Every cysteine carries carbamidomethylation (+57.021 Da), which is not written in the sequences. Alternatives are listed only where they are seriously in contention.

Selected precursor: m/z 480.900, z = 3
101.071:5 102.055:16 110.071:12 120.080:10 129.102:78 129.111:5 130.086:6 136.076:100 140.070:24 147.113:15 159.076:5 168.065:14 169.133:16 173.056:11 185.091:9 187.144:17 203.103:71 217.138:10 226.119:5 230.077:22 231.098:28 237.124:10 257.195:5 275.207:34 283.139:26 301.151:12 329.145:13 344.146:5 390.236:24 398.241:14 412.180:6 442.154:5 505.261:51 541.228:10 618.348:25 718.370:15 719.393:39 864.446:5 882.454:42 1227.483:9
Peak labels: 136.076 [imm(Y)], 129.102 [y1-H2O], 203.103 [a2], 505.261 [y4], 882.454 [y7], 719.393 [y6], 275.207 [y2], 231.098 [b2], 618.348 [y5], 390.236 [y3], 230.077 [internal GDG], 102.055 [imm(E)], 147.113 [y1], 329.145 [internal GDGV], 173.056 [internal GD], 541.228 [b6-H2O], 130.086 [y1-NH3], 864.446 [y7-H2O], 257.195 [y2-H2O], 442.154 [b5-H2O], 344.146 [internal LN(deam)D]
Peptide call: TEGDGVYTLN(deam)DKK
Est. probability: 0.99
Mods: deamidation on N10
Monoisotopic mass: 1439.6780 Da
Intensity explained: 73%
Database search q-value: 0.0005
Precursor neutral mass: 1439.678 Da

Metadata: The sample was obtained from Homo sapiens. Conditions of this sample: material: cerebrospinal fluid. Digestion was done with trypsin. MS/MS acquired on Q Exactive. Fragments with a clear isotope pattern were recalculated as singly charged ions.